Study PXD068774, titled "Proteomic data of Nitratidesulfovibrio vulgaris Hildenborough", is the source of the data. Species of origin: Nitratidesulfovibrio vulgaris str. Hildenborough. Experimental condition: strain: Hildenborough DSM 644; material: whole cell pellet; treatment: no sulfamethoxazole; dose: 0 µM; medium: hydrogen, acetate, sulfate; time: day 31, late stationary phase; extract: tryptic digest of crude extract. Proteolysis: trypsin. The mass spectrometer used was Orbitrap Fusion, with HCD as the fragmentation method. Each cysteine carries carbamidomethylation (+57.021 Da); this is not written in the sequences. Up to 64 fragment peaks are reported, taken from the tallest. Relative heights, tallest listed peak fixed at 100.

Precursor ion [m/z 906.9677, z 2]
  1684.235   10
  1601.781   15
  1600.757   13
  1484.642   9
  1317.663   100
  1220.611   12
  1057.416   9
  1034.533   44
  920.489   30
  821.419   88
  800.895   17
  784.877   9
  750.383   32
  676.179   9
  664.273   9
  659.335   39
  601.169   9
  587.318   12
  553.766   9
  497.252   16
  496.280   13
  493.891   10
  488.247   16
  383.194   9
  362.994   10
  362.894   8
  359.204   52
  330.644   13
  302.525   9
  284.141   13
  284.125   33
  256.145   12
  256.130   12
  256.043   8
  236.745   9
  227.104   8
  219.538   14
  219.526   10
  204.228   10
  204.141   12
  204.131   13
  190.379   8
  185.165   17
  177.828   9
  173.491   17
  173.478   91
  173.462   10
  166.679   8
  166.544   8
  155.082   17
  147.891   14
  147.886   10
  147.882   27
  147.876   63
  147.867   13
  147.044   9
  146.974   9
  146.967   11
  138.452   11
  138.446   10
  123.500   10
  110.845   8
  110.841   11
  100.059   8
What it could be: {"VIGPEPWNVAYVEPSR": 0.99}
Modifications: none
Chemical formula: C84H125N21O24
Precursor error: +0.1 ppm
Explained intensity: 48%
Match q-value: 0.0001
Taxon: Nitratidesulfovibrio vulgaris
Residues the ladder does not order: V1-I2, G3-E5, P14-R16
Assigned peaks: 155.082 [GP internal]; 185.165 [a2+]; 227.104 [PE internal]; 256.145 [PW-CO internal]; 284.125 [GPE internal]; 284.141 [PW internal]; 359.204 [y3+]; 488.247 [y4+]; 496.280 [b5+]; 497.252 [PWNV internal]; 587.318 [y5+]; 659.335 [y11++]; 750.383 [y6+]; 800.895 [y14++]; 821.419 [y7+]; 920.489 [y8+]; 1034.533 [y9+]; 1220.611 [y10+]; 1317.663 [y11+]